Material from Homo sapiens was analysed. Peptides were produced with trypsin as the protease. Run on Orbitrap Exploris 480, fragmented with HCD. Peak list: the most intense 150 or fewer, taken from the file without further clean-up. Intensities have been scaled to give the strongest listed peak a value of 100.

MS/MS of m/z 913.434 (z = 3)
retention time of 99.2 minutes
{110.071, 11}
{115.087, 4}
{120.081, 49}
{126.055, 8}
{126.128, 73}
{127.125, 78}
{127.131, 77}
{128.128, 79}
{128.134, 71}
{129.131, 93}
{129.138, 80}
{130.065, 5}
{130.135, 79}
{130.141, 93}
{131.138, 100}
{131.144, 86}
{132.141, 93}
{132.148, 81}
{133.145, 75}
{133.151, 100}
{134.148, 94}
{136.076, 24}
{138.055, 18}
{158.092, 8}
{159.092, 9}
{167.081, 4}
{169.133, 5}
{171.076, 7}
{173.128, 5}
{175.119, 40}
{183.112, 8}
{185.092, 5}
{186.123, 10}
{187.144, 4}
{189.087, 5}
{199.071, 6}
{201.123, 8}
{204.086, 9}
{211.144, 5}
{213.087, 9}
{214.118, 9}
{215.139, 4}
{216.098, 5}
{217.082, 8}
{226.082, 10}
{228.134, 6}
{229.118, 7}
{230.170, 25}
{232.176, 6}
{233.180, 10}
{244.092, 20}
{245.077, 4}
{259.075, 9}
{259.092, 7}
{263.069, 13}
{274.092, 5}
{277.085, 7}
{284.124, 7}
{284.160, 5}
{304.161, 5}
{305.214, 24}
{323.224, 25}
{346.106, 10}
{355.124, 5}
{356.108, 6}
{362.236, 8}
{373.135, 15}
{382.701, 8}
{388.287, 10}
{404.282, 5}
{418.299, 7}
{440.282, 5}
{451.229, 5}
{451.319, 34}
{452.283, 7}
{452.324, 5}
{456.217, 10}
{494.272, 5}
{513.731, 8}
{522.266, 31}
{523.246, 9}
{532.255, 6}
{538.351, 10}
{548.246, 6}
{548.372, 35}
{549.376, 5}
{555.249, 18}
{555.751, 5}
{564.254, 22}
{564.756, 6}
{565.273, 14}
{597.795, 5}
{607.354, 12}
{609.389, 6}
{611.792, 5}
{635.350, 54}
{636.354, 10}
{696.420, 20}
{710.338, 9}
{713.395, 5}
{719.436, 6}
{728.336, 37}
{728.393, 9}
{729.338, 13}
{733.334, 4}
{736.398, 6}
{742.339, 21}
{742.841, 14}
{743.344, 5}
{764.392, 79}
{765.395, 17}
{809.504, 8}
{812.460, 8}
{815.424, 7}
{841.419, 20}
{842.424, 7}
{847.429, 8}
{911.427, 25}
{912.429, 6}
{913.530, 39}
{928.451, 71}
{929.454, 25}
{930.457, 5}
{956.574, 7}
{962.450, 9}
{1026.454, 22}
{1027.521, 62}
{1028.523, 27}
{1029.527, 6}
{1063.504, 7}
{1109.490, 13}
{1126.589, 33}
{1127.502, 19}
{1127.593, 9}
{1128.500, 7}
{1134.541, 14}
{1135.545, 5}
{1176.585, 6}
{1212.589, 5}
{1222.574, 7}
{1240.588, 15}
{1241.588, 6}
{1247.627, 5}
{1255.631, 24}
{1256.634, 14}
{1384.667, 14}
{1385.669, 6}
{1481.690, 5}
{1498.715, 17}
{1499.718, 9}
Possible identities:
#1 [TMTpro]-GC[Carbamidomethyl]IEM[Oxidation]DTLNEEVVSLYNFER (0.99)
Modified residues: a TMTpro tag on the N-terminus, carbamidomethylation on C2 and oxidation on M5; Chemical formula: C111[13C]7H185N27[15N]2O41S2; Theoretical neutral mass: 2737.2900 Da; Bond coverage: 19 of 19; Source protein: Laminin subunit alpha-5 (LAMA5, O15230); Order not shown by the fragments: none
Peak assignments:
- imm. F, 120.081
- tag reporter, 126.128
- tag reporter, 127.125
- tag reporter, 127.131
- tag reporter, 128.128
- tag reporter, 128.134
- tag reporter, 129.131
- tag reporter, 129.138
- tag reporter, 130.135
- tag reporter, 130.141
- tag reporter, 131.138
- tag reporter, 131.144
- tag reporter, 132.141
- tag reporter, 132.148
- tag reporter, 133.145
- tag reporter, 133.151
- tag reporter, 134.148
- imm. Y, 136.076
- y1-NH3+, 158.092
- internal SL-CO, 173.128
- y1+, 175.119
- internal SL-H2O, 183.112
- internal TL-CO, 187.144
- internal DT-CO, 189.087
- internal DT-H2O, 199.071
- internal SL, 201.123
- internal TL, 215.139
- internal NE-CO, 216.098
- internal DT, 217.082
- internal NE-H2O, 226.082
- internal LN, 228.134
- internal EV, 229.118
- internal NE, 244.092
- internal EM[Oxidation]-H2O, 259.075
- internal EE, 259.092
- internal M[Oxidation]D, 263.069
- internal EM[Oxidation], 277.085
- y2+, 304.161
- whole tag, 305.214
- internal NEE-H2O, 355.124
- b1+, 362.236
- internal NEE, 373.135
- y3+, 451.229
- y7-NH3++, 456.217
- a2+, 494.272
- b2+, 522.266
- y4-NH3+, 548.246
- y4+, 565.273
- a3+, 607.354
- b3+, 635.350
- b3+ M+1, 636.354
- y5+, 728.336
- y5+ M+1, 729.338
- a4+, 736.398
- b4+, 764.392
- b4+ M+1, 765.395
- y6+, 841.419
- y6+ M+1, 842.424
- b5-CH4SO+, 847.429
- b5+, 911.427
- b5+ M+1, 912.429
- y7+, 928.451
- y7+ M+1, 929.454
- y7+ M+2, 930.457
- b6-CH4SO+, 962.450
- b6+, 1026.454
- y8+, 1027.521
- y8+ M+1, 1028.523
- y8+ M+2, 1029.527
- b7-CH4SO+, 1063.504
- b7-H2O+, 1109.490
- y9+, 1126.589
- b7+, 1127.502
- y9+ M+1, 1127.593
- b7+ M+1, 1128.500
- b8-CH4SO+, 1176.585
- a8+, 1212.589
- b8-H2O+, 1222.574
- b8+, 1240.588
- b8+ M+1, 1241.588
- y10+, 1255.631
- y10+ M+1, 1256.634
- y11+, 1384.667
- y11+ M+1, 1385.669
- y12-NH3+, 1481.690
- y12+, 1498.715
- y12+ M+1, 1499.718